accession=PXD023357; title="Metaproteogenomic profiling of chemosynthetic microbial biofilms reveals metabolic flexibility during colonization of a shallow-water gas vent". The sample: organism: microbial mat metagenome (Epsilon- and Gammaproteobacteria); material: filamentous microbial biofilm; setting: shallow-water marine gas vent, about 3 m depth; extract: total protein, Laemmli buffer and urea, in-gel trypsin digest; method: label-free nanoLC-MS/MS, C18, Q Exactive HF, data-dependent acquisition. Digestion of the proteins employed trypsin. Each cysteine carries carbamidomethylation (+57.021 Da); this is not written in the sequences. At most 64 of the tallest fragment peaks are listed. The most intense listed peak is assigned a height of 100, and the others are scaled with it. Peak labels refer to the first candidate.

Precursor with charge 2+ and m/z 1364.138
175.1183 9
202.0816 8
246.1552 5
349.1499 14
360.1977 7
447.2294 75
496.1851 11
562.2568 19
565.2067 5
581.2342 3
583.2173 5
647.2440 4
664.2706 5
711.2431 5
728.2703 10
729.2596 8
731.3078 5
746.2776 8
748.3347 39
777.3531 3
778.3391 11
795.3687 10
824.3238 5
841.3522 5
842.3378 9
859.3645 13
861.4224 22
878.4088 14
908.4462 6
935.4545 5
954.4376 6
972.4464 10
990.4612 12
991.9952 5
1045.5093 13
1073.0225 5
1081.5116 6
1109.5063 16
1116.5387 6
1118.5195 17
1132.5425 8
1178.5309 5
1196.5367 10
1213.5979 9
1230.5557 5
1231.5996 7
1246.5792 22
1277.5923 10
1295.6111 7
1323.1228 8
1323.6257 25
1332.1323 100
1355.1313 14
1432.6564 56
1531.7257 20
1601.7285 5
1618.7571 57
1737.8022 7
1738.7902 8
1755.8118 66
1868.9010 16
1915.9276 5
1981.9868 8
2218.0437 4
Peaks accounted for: y1 +R (175.12); y2 +A (246.16); y3 +N (360.20); y4 +S (447.23); y5 +D (562.26); y6 +W (748.33); y7 +I (861.42); y8 +E (990.46); y9 +Q (1118.52); y10 +Q (1246.58); y11 +W (1432.66); y12 +V (1531.73); y13 +S (1618.76); y14 +H (1755.81); y14++ (878.41); y15 +I (1868.90); y16 +L (1981.99); y17++ +Y (1073.02); y18++ +S (1116.54); b2 +SN (202.08); b3 +F (349.15); b4 +M[Oxidation] (496.19); b5 +S (583.22); b6 +Y (746.28); b7 +L (859.36); b8 +I (972.45); b9 +H (1109.51); b10 +S (1196.54); b11 +V (1295.61); b14 +WQQ (1737.80); y6-NH3 (731.31); y13-NH3 (1601.73); y14-NH3 (1738.79); b5-H2O (565.21); b6-H2O (728.27); b6-NH3 (729.26); b7-CH4SO (795.37); b7-H2O (841.35); b7-NH3 (842.34); b8-CH4SO (908.45); b8-H2O (954.44); b9-CH4SO (1045.51); b10-CH4SO (1132.54); b10-H2O (1178.53); b11-CH4SO (1231.60); b11-H2O (1277.59); b16-CH4SO (1915.93); a9 (1081.51); parent-CH4SO++ (1332.13); parent-H2O++ (1355.13)
Interpretation: SNFM[Oxidation]SYLIHSVWQQEIWDSNAR
Confidence in the match: 99%
Modifications: oxidation on M4
Molecular formula: C122H175N33O37S
Explained intensity: 89%
Bond coverage: 20 of 21
Measured neutral mass: 2726.261 Da